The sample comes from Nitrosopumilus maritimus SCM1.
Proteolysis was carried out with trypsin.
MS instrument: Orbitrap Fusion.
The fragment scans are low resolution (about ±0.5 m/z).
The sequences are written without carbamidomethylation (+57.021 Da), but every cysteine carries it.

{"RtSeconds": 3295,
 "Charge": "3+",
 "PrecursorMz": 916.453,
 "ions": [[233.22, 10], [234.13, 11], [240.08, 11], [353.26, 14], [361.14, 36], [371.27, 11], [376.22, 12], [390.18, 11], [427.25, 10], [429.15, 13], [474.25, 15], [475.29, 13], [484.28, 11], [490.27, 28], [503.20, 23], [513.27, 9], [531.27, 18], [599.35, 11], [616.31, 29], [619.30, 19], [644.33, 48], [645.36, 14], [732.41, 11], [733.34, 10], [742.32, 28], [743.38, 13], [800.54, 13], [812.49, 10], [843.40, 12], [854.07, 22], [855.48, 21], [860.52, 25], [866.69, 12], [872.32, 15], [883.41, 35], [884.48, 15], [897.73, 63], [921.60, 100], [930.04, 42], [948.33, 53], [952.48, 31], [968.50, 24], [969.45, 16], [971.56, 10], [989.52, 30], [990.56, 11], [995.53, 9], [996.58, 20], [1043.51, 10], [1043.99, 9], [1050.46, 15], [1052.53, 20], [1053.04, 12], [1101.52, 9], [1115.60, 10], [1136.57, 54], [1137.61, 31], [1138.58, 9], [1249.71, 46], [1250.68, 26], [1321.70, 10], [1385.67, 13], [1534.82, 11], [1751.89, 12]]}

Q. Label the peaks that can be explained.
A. 376.22 (y3 +TQK) | 490.27 (y4 +N) | 619.30 (y5 +E) | 732.41 (y6 +L) | 860.52 (y7 +Q) | 989.52 (y8 +E) | 1136.57 (y9 +F) | 1249.71 (y10 +L) | 1534.82 (y13 +GDI) | 1751.89 (y15 +GC) | 968.50 (y17 2+ +AI) | 1052.53 (y19 2+ +PA) | 361.14 (b3 +CAE) | 474.25 (b4 +L) | 531.27 (b5 +G) | 644.33 (b6 +L) | 371.27 (b7 2+ +P) | 812.49 (b8 +A) | 883.41 (b9 +A) | 996.58 (b10 +I) | 1385.67 (b14) | 843.40 (y7-NH3) | 971.56 (y8-H2O) | 1043.51 (y19-H2O 2+) | 513.27 (b5-H2O) | 616.31 (a6) | 855.48 (a9) | 645.36 (b6 13C) | 884.48 (b9 13C) | 990.56 (y8 13C) | 1250.68 (y10 13C)

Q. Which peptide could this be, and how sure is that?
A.
1. CAELGLPAAIGCGDILFEQLENTQK: 0.99

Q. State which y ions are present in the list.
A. y3, y4, y5, y6, y7, y8, y9, y10, y13, y15, y17 and y19.